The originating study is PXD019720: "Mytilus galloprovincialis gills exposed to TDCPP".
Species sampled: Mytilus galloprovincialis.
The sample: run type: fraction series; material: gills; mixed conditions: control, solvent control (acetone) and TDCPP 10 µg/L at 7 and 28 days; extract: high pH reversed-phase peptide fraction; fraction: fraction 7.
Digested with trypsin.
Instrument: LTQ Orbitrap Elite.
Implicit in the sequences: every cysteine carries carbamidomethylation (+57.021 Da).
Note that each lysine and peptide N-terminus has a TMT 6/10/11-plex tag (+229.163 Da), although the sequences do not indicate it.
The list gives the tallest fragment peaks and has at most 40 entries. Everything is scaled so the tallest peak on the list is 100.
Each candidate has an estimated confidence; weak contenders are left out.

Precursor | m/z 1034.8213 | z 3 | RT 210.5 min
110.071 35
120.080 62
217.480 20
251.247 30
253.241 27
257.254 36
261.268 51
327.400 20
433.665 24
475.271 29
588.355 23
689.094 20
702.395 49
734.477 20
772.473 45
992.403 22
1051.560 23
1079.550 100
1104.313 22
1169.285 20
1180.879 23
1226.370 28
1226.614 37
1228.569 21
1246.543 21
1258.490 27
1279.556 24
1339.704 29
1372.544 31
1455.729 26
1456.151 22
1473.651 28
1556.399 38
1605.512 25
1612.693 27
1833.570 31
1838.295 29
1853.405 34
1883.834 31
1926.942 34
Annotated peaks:
110.071  immonium H
120.080  immonium F
475.271  b3
588.355  b4
702.395  b5
992.403  y8
1051.560  a8
1079.550  b8
1226.614  b9
1258.490  y10
1339.704  b10
1372.544  y11
1456.151  b23-NH3^2+
First choice: SGTINFTEFLMFLNHECTSNPEER
Conf.: 90%
PTMs: only the fixed ones
Formula: C132[13C]4H205N34[15N]O44S2
Explained intensity: 39%
Bond coverage: 9 of 23
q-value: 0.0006
Protein match: EF-hand domain-containing protein (MGAL_10B081051, A0A8B6GHX8)
Position in protein: 77-100
Organism: Mytilus galloprovincialis
Neutral mass: 3101.442 Da